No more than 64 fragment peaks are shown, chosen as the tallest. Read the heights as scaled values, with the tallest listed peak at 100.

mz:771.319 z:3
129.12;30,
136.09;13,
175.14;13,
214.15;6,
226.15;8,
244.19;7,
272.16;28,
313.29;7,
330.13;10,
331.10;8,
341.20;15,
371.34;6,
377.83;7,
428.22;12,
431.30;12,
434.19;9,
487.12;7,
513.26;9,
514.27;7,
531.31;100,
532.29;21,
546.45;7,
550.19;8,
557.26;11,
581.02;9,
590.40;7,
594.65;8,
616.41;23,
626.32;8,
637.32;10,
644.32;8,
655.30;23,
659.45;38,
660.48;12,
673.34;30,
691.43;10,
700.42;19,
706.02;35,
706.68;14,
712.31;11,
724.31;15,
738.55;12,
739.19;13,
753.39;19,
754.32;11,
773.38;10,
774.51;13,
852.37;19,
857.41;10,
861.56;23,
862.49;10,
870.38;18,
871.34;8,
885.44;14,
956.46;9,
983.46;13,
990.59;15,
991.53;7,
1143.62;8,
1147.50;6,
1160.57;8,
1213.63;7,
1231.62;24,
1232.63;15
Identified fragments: a1 129.12; y1 175.14; a2 244.19; b2 272.16; b3-H3PO4 341.20; b4-H3PO4 428.22; y8 2+ 431.30; y4 434.19; y5-H2O 513.26; y5 531.31; y5 isotope 532.29; y10 2+ 546.45; b5-H3PO4 557.26; y11-H3PO4 2+ 581.02; y12-H3PO4 2+ 616.41; b5-H2O 637.32; b6-H3PO4 644.32; b5 655.30; y6 659.45; y6 isotope 660.48; b6-H2O 724.31; y7 774.51; b7-H2O 852.37; y8 861.56; y8 isotope 862.49; b7 870.38; b7 isotope 871.34; b8-H3PO4 885.44; b9-H3PO4 956.46; b8 983.46; y9 990.59; y9 isotope 991.53; y12-H3PO4 1231.62; y12-H3PO4 isotope 1232.63
First choice: RDS[+79.9663]SESQLAS[+79.9663]TESDKPTTGR
P(correct): 60%
Alternative assignments: RDSS[+79.9663]ESQLAS[+79.9663]TESDKPTTGR (prob. 20%); RDS[+79.9663]SESQLAST[+79.9663]ESDKPTTGR (prob. 15%)
The site of the modification is ambiguous.
Source protein: Protein ARK2N (Ark2n, Q8BH50) | Residues: 64-83 | Protein's organism: Mus musculus | Observed mass: 2310.935 Da

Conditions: Species sampled: Mus musculus. Note that the instrument was Orbitrap Fusion Lumos. Fragments were measured at unit resolution, so match them within 0.5 m/z.